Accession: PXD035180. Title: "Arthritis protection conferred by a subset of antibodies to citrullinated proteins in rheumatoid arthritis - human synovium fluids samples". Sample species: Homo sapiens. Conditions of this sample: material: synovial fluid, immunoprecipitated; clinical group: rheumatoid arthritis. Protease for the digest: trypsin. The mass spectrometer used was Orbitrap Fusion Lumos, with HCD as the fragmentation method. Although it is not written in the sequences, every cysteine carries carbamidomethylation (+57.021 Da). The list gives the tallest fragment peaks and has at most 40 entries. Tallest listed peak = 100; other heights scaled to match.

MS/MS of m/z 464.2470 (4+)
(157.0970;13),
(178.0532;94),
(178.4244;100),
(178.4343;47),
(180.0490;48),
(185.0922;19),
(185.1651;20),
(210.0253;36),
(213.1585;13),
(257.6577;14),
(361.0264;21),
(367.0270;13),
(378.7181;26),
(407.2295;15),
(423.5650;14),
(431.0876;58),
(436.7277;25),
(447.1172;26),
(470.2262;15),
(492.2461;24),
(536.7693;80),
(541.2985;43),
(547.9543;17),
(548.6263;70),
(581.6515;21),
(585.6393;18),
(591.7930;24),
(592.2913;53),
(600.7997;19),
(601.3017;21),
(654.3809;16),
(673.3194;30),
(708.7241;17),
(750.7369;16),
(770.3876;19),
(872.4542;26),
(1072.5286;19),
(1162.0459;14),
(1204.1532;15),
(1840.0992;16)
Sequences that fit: {"VKSPELQAEAKSYFEK": "99%"}
Elemental formula: C84H132N20O27; Precursor error: +1.0 ppm; Intensity explained: 36%; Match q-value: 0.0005; From protein: Apolipoprotein A-II (APOA2, P02652)
Annotated peaks: 673.3194 is y5, 872.4542 is y7 +AK, 436.7277 is y7 2+, 1072.5286 is y9 +AE, 536.7693 is y9 2+, 600.7997 is y10 2+ +Q, 770.3876 is y13 2+ +PEL, 585.6393 is y15 3+ +KS, 541.2985 is b5, 654.3809 is b6 +L, 423.5650 is b12 3+, 492.2461 is y8-H2O 2+, 591.7930 is y10-H2O 2+, 592.2913 is y10-NH3 2+, 601.3017 is y10 2+ 13C